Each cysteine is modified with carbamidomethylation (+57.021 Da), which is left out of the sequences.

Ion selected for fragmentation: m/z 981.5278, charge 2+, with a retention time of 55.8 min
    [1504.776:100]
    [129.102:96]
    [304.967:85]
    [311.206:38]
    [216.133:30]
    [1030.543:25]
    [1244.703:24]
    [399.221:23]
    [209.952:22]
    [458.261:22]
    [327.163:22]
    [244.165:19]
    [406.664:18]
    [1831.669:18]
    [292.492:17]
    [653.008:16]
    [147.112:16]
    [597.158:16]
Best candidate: SKLEPYTLSEQQANLIK - good, 90%
Modifications: none; Molecular formula: C87H144N22O29; Monoisotopic mass: 1961.0470 Da; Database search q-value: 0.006; Protein: E3 ubiquitin-protein ligase UHRF1 (Uhrf1, Q8VDF2); Protein positions: 663-679; Species: Mus musculus; Observed mass: 1961.041 Da; Residues whose order the peaks leave open: S1-K2, L3-E4, P5-Y6, T7-L8, S9-I16
Peak labels: 1504.78: y13; 129.10: y1-18; 311.21: b3-18; 216.13: b2; 1030.54: y9; 1244.70: y11; 458.26: b4; 147.11: y1

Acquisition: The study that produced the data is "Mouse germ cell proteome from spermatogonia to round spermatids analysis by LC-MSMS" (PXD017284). The origin of the sample is Mus musculus. Proteomic profiling of mouse male germ cells isolated at nine sub-stages of spermatogenesis, from spermatogonia through meiosis to round spermatids. Each sample's peptides were split into five high-pH fractions and each fraction was analysed three times. The sample: material: male germ cells; fraction: fraction 3. Digestion enzyme: trypsin. The measurements used Q Exactive HF as the mass spectrometer and HCD for fragmentation.